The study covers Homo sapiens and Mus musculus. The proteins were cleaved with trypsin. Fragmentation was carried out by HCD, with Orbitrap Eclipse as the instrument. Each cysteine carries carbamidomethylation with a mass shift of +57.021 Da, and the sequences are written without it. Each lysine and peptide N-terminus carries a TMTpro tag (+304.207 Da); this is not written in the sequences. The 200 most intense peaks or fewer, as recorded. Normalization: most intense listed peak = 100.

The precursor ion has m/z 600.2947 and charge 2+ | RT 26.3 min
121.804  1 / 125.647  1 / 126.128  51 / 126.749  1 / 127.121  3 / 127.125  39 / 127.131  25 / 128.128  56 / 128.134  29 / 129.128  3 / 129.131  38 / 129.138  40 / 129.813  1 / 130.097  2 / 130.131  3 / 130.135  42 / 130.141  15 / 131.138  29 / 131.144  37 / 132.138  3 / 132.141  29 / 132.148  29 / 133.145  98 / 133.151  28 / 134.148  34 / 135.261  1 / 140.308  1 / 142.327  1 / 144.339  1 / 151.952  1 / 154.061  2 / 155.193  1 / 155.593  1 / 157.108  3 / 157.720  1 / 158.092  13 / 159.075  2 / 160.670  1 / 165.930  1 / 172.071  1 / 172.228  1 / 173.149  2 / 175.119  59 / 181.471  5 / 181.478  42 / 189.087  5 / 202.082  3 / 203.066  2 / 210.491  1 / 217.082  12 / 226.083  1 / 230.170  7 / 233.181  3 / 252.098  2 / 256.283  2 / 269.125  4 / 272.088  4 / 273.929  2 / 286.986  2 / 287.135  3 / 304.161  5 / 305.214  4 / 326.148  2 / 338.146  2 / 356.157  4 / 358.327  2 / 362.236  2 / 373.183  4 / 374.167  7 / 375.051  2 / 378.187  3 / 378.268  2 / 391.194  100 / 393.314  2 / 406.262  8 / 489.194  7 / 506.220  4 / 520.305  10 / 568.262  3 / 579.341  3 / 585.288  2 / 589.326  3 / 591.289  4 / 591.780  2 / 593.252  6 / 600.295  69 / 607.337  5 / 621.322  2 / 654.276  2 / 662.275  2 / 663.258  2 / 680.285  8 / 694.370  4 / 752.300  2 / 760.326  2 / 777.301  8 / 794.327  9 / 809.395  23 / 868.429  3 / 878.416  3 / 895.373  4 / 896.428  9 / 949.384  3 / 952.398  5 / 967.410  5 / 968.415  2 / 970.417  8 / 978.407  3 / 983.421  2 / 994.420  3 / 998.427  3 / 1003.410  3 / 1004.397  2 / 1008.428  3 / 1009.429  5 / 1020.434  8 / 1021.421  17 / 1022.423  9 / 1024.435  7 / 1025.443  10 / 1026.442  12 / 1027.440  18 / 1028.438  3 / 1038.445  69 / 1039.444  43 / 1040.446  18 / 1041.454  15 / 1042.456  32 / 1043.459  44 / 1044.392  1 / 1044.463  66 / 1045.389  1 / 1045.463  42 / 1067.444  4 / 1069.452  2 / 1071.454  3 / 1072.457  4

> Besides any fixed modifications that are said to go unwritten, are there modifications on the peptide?
None to report.

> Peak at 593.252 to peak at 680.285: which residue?
Here the gap is 87.033, a match for serine (S) with its residue mass of 87.032.

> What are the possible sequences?
TNSSDSER (confidence 0.99)

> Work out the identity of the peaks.
391.194	y3
133.145	reporter ion
600.295	precursor²⁺
175.119	y1
128.128	reporter ion
126.128	reporter ion
130.135	reporter ion
129.138	reporter ion
127.125	reporter ion
129.131	reporter ion
131.144	reporter ion
134.148	reporter ion
128.134	reporter ion
132.148	reporter ion
131.138	reporter ion
132.141	reporter ion
133.151	reporter ion
127.131	reporter ion
809.395	b5
130.141	reporter ion
158.092	y1-NH3
520.305	b2
794.327	y7
896.428	b6
680.285	y6
406.262	b1
777.301	y7-NH3
489.194	y4-NH3
374.167	y3-NH3
593.252	y5
607.337	b3
304.161	y2
506.220	y4
694.370	b4
373.183	y3-H2O
305.214	tag ion
591.289	precursor-H2O²⁺
579.341	a3
287.135	y2-NH3
868.429	a6
157.108	y1-H2O
878.416	b6-H2O
589.326	b3-H2O
129.128	reporter ion
130.131	reporter ion
127.121	reporter ion
132.138	reporter ion
591.780	precursor-NH3²⁺
662.275	y6-H2O
663.258	y6-NH3
378.268	a1

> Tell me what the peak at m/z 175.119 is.
What appears at m/z 175.119 is y1, namely the last residue (R), charge 1+.

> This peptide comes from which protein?
Phosphofurin acidic cluster sorting protein 1 (PACS1, Q6VY07, Homo sapiens), residues 526 to 533; it is shared, with other genes numbering 1.

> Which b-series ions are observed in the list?
b1, b2, b3, b4, b5 and b6.